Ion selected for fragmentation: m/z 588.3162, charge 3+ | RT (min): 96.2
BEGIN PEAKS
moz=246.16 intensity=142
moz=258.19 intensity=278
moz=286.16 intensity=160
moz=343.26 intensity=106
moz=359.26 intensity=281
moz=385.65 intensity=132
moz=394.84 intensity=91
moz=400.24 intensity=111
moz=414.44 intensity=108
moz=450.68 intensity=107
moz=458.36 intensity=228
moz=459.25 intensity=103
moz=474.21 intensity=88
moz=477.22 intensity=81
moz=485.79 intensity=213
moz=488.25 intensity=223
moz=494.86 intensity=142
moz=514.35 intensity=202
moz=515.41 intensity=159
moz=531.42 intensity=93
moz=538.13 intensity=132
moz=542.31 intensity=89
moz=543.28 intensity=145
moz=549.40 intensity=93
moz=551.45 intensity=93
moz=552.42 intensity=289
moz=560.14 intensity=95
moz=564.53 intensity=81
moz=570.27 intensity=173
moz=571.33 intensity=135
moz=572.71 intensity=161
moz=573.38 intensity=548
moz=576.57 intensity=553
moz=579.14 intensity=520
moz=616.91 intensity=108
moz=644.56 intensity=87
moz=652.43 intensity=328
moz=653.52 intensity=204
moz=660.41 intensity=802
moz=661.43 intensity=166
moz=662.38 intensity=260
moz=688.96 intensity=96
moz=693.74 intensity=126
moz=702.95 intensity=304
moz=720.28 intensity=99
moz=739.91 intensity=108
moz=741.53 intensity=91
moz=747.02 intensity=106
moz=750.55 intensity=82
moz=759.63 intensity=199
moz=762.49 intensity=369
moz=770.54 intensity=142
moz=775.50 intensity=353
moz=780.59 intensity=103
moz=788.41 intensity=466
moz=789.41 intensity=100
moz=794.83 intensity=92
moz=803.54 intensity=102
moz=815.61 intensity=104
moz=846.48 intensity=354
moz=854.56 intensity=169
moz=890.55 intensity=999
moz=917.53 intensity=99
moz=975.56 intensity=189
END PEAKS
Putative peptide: GKITDFLAEQSDVIAR, 99%
PTMs: none | Matched intensity: 43% | Cleavages seen: 11 of 15 | Organism: Staphylococcus aureus | Neutral mass: 1761.927 Da
Labelled peaks: 246.16 -> y2+, 258.19 -> b5++, 359.26 -> y3+, 400.24 -> b4+, 458.36 -> y4+, 488.25 -> b9++, 494.86 -> y9++, 551.45 -> y10++, 552.42 -> b10++, 573.38 -> y5+, 660.41 -> y6+, 661.43 -> y6+ isotope, 662.38 -> b6+, 702.95 -> b13++, 750.55 -> b14-H2O++, 759.63 -> b14++, 775.50 -> b7+, 788.41 -> y7+, 846.48 -> b8+, 917.53 -> y8+, 975.56 -> b9+

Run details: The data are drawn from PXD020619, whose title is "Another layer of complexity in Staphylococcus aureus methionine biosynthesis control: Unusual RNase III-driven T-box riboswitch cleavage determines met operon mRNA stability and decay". This one is from Staphylococcus aureus subsp. aureus str. Newman. Experimental condition: strain: Newman; material: cells; medium: chemically defined medium without methionine; treatment: methionine addition after methionine deprivation; dose: 10 mM methionine; time: 60 min after methionine addition; method: Orbitrap Elite, label-free. Digestion enzyme: trypsin. Tandem mass spectra were obtained by CID. MS2 resolution: low (0.5 m/z tolerance).